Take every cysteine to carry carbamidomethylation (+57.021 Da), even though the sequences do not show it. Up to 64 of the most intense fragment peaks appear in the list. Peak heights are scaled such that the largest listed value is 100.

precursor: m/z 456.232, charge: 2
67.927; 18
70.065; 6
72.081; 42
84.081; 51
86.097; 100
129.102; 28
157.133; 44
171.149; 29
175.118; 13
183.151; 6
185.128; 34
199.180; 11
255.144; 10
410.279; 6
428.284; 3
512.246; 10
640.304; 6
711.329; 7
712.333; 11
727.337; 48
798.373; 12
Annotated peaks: 175.118: y1 +R, 512.246: y4 +YSS, 640.304: y6 +GA, 727.337: y7 +S, 798.373: y8 +A, 185.128: b2 +LA, 157.133: a2, 86.097: Imm-L/I
Peptide matches:
1. LASGAYSSR: 99%
Modifications: none
Molecular formula: C38H62N12O14
Theoretical neutral mass: 910.4508 Da
Explained intensity: 54%
Cleavages seen: 5 of 8

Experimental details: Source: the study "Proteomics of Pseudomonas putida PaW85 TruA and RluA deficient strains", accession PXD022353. This sample is of Pseudomonas putida KT2440 origin. Recorded for this sample: strain: PaW85 (KT2440 isogenic); material: whole cells; genotype: truA deletion; medium: M9 glucose + casamino acids; time: mid-log phase. The sample was digested using trypsin. Instrument for these spectra: LTQ Orbitrap XL.